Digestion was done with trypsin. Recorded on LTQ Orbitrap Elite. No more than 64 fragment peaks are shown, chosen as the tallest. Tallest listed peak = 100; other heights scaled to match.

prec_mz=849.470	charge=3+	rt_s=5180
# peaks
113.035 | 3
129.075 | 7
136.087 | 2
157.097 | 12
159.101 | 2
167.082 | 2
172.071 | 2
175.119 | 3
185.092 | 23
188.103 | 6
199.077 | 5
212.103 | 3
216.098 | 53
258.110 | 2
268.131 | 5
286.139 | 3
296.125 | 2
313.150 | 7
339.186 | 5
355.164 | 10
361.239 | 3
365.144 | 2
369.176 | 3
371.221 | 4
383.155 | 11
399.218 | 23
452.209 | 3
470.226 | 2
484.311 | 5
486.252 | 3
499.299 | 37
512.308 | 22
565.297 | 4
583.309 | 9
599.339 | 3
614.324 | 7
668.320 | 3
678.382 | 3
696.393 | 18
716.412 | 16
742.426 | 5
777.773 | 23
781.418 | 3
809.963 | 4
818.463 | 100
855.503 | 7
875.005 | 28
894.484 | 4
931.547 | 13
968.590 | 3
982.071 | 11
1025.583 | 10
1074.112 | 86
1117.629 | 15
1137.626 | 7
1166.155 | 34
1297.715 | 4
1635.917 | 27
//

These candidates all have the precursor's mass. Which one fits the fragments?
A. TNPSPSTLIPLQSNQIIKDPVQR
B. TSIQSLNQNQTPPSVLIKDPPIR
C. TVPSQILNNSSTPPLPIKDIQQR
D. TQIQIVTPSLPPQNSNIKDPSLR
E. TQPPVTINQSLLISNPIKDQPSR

The answer is A, TNPSPSTLIPLQSNQIIKDPVQR.

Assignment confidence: 99%
Labelled peaks:
internal PS-CO	157.097
internal PS-H2O	167.082
y1+	175.119
internal PS	185.092
a2+	188.103
internal NP	212.103
b2+	216.098
internal PST-H2O	268.131
internal PST	286.139
b3-NH3+	296.125
b3+	313.150
internal PSPS	369.176
b4-NH3+	383.155
internal PSPST	470.226
y4+	499.299
internal PSTLI	512.308
internal PSPSTL	583.309
y5+	614.324
y6+	742.426
y21+++	777.773
y14++	818.463
y7+	855.503
y15++	875.005
y16++	931.547
y8+	968.590
y17++	982.071
y18++	1025.583
y19++	1074.112
y20++	1117.629
y21++	1166.155
y11+	1297.715
y14+	1635.917